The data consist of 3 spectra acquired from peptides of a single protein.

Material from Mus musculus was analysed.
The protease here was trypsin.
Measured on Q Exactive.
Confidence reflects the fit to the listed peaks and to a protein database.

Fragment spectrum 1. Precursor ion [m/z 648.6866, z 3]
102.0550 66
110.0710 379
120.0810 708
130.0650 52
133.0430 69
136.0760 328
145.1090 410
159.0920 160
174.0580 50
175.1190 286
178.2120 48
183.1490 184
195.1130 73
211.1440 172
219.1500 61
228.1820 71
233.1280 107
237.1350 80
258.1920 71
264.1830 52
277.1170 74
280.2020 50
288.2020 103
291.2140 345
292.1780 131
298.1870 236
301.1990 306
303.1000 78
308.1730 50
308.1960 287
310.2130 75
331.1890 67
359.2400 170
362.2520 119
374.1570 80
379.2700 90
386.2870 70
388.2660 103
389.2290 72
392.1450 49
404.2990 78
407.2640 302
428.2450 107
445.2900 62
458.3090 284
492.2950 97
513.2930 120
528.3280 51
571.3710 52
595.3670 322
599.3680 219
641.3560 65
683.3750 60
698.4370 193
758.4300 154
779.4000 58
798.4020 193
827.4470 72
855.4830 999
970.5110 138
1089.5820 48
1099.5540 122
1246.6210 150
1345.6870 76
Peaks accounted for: 102.0550: Imm-E, 110.0710: Imm-H, 120.0810: Imm-F, 136.0760: Imm-Y, 145.1090: intact tag, 175.1190: y1, 183.1490: int. PI-CO, 195.1130: int. PP, 211.1440: int. PI, 237.1350: int. HV, 264.1830: a1, 277.1170: int. FE, 288.2020: y2, 292.1780: b1, 298.1870: y5 2+, 308.1730: int. HVA, 308.1960: int. PPI, 310.2130: int. PIV, 359.2400: y3, 389.2290: b2, 392.1450: int. FED, 407.2640: int. PPIV, 428.2450: y7 2+, 458.3090: y4, 571.3710: a4, 595.3670: y5, 599.3680: b4, 683.3750: int. PPIVFE, 698.4370: b5, 758.4300: y6, 855.4830: y7, 970.5110: y8, 1089.5820: b8, 1099.5540: y9, 1246.6210: y10, 1345.6870: y11
Best hit: [iTRAQ4plex]-FPPIVFEDPYHVALR [0.99]

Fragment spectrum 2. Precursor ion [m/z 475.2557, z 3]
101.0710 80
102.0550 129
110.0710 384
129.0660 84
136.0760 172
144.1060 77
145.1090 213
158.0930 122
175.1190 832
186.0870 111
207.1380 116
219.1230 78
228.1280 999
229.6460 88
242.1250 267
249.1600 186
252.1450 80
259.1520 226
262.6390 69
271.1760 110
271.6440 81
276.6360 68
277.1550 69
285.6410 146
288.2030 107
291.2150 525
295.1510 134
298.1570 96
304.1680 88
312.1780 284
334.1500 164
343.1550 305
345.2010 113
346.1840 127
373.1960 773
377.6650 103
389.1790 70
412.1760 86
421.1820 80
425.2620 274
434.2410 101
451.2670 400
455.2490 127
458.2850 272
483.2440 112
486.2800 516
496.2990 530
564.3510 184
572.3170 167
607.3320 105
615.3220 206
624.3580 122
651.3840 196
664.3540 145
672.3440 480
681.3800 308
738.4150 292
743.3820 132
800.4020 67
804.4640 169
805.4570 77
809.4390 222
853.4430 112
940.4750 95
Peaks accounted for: 101.0710: Imm-Q, 102.0550: Imm-E, 110.0710: Imm-H, 129.0660: int. GA, 145.1090: intact tag, 158.0930: y1-NH3, 175.1190: y1, 186.0870: int. GQ, 259.1520: b1, 295.1510: y2-NH3, 304.1680: y5-NH3 2+, 312.1780: y2, 345.2010: a2, 373.1960: b2, 425.2620: y3, 458.2850: a3, 486.2800: b3, 496.2990: y4, 607.3320: y5-NH3, 615.3220: b4, 624.3580: y5, 664.3540: y6-NH3, 672.3440: b5, 681.3800: y6, 743.3820: b6, 800.4020: b7, 809.4390: y8
Best hit: [iTRAQ4plex]-NNIEGAGQALHR [0.99]

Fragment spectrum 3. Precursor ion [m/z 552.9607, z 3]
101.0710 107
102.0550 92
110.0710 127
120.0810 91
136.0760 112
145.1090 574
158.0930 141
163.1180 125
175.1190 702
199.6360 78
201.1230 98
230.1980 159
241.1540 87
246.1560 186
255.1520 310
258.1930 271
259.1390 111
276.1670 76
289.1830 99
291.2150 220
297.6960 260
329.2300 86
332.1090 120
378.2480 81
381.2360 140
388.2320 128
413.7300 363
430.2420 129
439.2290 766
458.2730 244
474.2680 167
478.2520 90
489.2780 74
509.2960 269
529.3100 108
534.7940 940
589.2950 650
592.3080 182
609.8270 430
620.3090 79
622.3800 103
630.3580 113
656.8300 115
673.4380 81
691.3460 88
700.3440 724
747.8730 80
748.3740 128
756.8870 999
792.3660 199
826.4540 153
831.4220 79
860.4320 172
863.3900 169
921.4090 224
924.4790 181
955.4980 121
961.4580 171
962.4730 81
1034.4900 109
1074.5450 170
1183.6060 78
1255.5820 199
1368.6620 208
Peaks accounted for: 102.0550: Imm-E, 136.0760: Imm-Y, 145.1090: intact tag, 158.0930: y1-NH3, 175.1190: y1, 230.1980: a1, 258.1930: b1, 259.1390: y2-NH3, 276.1670: y2, 332.1090: int. SED, 388.2320: int. K[iTRAQ4plex]D, 413.7300: y5 2+, 439.2290: y3, 474.2680: b3, 478.2520: y6 2+, 534.7940: y7 2+, 589.2950: b4, 592.3080: y8 2+, 609.8270: b8 2+, 630.3580: int. DLEK[iTRAQ4plex], 656.8300: y9 2+, 700.3440: y10 2+, 826.4540: y5, 831.4220: b6, 955.4980: y6, 1183.6060: y8
Best hit: [iTRAQ4plex]-LSEDLEK[iTRAQ4plex]DYTR [0.99]

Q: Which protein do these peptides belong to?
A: Testis-specific expressed protein 55 (Tex55, A6X8Z9).

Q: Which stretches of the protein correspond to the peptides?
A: NNIEGAGQALHR (23-34), LSEDLEKDYTR (178-188), FPPIVFEDPYHVALR (320-334).

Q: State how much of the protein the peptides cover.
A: Covered: 38 of 381 residues = 10%.